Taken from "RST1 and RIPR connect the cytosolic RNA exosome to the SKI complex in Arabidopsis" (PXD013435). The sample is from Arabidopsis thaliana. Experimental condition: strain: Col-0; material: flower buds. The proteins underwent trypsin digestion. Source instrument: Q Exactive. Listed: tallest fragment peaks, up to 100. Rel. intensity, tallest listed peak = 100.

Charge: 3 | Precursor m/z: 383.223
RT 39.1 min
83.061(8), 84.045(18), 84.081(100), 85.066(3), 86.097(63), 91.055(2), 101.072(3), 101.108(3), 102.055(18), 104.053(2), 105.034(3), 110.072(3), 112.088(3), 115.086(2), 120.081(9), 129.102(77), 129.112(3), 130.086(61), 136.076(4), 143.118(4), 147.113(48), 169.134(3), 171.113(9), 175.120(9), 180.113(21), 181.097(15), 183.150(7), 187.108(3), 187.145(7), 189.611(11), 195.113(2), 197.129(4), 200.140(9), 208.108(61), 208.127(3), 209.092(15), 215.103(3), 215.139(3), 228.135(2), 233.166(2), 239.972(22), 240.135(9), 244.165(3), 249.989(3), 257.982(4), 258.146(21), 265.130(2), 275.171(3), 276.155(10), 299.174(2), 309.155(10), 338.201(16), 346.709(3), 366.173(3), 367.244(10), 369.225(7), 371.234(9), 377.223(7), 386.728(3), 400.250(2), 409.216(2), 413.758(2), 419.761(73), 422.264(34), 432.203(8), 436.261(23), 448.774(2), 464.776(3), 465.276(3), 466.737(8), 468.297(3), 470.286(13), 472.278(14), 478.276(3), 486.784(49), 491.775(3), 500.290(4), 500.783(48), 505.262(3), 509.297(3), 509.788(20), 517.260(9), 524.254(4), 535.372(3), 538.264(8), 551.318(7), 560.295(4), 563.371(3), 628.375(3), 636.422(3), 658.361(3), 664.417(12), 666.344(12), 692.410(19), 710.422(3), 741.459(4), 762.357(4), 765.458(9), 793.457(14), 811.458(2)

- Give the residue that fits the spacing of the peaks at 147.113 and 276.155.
  A difference of 129.042 is observed; it matches glutamate (E), residue mass 129.043.

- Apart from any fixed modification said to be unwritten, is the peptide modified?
  Yes. Modification(s): cyclisation to pyroglutamate on the N-terminus.

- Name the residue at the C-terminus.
  It is lysine (K).

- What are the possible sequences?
  (-17.03)-QPTPLRPVEK (90%)

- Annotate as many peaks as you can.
  84.045: a_1; 84.081: K-NH3 immonium; 86.097: L/I immonium; 101.072: Q immonium; 101.108: K immonium; 102.055: E immonium; 112.088: R-NH3 immonium; 129.102: y_1-H2O; 129.112: R immonium; 130.086: y_1-NH3; 147.113: y_1; 181.097: a_2; 209.092: b_2; 258.146: y_2-H2O; 276.155: y_2; 367.244: internal PLR; 371.234: y_6++; 377.223: precursor-H2O+++; 419.761: y_7++; 468.297: internal TPLR; 470.286: y_8++; 472.278: y_4; 628.375: y_5; 658.361: b_6-H2O; 692.410: internal PLRPVE; 741.459: y_6

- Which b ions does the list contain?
  b2.